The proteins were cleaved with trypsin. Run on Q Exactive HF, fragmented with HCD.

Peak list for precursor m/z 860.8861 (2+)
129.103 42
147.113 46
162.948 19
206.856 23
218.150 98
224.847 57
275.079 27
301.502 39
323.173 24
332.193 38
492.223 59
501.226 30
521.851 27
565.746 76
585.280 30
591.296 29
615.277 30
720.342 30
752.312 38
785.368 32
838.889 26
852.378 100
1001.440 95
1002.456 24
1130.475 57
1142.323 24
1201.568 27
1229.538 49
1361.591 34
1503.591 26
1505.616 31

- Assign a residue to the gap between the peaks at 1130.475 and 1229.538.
  The step is 99.063; valine (V) has residue mass 99.068 and matches it.

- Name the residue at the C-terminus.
  Lysine, i.e. K.

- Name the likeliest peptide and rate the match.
  RQYHAETDEVC(+57.02)NAK
Match confidence: 90%
Also possible: none

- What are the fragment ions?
  129.103: y1-H2O | 147.113: y1 | 218.150: y2 | 275.079: C(+57.02)N internal | 332.193: y3 | 492.223: y4 | 501.226: b8++ | 565.746: b9++ | 585.280: b4 | 591.296: y5 | 615.277: b10++ | 720.342: y6 | 752.312: b12++ | 785.368: b6 | 852.378: precursor-NH3++ | 1001.440: b8 | 1130.475: b9 | 1229.538: b10